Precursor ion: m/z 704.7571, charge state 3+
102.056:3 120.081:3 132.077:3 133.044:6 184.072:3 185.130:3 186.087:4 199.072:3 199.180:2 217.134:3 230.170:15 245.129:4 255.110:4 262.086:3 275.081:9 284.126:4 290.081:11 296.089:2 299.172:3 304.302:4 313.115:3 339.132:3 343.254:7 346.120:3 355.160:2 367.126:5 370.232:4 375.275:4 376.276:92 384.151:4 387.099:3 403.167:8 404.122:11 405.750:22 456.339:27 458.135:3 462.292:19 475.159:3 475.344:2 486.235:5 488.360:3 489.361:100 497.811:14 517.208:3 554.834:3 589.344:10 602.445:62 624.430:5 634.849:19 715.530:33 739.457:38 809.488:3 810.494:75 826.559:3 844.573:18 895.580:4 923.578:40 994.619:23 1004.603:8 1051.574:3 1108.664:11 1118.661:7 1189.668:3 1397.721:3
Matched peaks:
376.28 y1 +K(+229.16)
489.36 y2 +L
602.45 y3 +L
715.53 y4 +L
844.57 y5 +E
1004.60 y6 +C(+57.02)
343.25 b1 +(+229.16)-L
456.34 b2 +L
624.43 b4 +PA
739.46 b5 +D
810.49 b6 +A
923.58 b7 +L
994.62 b8 +A
1108.66 b9 +N
1397.72 b11 +C(+57.02)E
826.56 y5-H2O
895.58 a7
185.13 internal AL
186.09 internal AN
262.09 internal C(+57.02)E-CO
275.08 internal NC(+57.02)
284.13 internal PAD
290.08 internal C(+57.02)E
299.17 internal LAN
346.12 internal ANC(+57.02)
355.16 internal PADA
403.17 internal C(+57.02)EL
404.12 internal NC(+57.02)E
475.16 internal ANC(+57.02)E
517.21 internal NC(+57.02)EL
102.06 imm. E
133.04 imm. C(cam)
230.17 tag ion
What it could be:
1. (+229.16)-LLPADALANC(+57.02)ELLLK(+229.16) (prob. 99%)
PTMs: a TMT 6/10/11-plex tag on the N-terminus, carbamidomethylation on C10 and a TMT 6/10/11-plex tag on K15
Monoisotopic mass: 2111.2430 Da
Mass error: +3.1 ppm
Bonds covered: 13 of 14
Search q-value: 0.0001
Protein: TBC1 domain family member 4 (Tbc1d4, D3ZGN0)
Precursor neutral mass: 2111.249 Da

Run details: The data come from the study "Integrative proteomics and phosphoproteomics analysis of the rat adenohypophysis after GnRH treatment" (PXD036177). Taxonomy: Rattus norvegicus. Conditions of this sample: material: adenohypophysis; multiplexed conditions: negative control and GnRH (gonadorelin) treated. The digest was prepared with trypsin. The peptide ions were fragmented by HCD; the mass spectrometer was Q Exactive HF.